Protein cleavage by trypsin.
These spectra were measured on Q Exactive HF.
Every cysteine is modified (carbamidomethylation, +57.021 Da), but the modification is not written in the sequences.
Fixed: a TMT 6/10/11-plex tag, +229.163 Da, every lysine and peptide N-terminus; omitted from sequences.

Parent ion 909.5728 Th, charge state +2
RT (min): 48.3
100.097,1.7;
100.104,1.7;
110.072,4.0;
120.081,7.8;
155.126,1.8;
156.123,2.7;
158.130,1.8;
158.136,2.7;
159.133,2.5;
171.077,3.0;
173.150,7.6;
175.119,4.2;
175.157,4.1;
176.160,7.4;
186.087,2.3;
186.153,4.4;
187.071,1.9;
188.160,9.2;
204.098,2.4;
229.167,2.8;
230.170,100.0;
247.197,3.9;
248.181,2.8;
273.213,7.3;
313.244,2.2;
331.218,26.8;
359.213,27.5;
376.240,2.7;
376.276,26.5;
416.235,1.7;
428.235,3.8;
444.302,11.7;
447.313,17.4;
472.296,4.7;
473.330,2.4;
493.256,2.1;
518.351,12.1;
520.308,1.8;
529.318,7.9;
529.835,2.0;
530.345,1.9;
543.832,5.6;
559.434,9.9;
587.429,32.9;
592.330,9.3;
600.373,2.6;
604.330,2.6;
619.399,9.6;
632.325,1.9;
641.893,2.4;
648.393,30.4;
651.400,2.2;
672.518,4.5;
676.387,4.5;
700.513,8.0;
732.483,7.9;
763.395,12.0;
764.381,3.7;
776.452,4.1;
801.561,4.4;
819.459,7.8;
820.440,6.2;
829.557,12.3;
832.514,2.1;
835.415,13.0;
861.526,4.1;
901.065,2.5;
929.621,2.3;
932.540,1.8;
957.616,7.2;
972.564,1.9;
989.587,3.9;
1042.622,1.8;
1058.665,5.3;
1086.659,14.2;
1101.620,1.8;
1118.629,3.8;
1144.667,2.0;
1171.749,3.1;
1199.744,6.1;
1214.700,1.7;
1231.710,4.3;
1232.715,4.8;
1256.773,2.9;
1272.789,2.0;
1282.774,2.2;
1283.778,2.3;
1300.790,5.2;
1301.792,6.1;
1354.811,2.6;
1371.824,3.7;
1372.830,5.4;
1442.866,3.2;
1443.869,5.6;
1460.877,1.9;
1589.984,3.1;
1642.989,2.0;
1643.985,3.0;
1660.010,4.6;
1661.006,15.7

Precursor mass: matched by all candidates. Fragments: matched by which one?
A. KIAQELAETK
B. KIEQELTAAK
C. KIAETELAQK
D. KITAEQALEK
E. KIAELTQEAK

B, that is, KIEQELTAAK.

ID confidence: very high
Ion assignments:
230.170	cleaved tag
376.276	y1
447.313	y2
518.351	y3
543.832	b5^2+
559.434	a1
587.429	b1
600.373	b6^2+
619.399	y4
641.893	b7-H2O^2+
672.518	a2
700.513	b2
732.483	y5
801.561	a3
829.557	b3
861.526	y6
901.065	precursor-NH3^2+
929.621	a4
957.616	b4
972.564	y7-NH3
989.587	y7
1058.665	a5
1086.659	b5
1118.629	y8
1171.749	a6
1199.744	b6
1231.710	y9
1232.715	y9 M+1
1272.789	a7
1282.774	b7-H2O
1283.778	b7-H2O M+1
1300.790	b7
1301.792	b7 M+1
1354.811	b8-NH3
1371.824	b8
1372.830	b8 M+1
1442.866	b9
1443.869	b9 M+1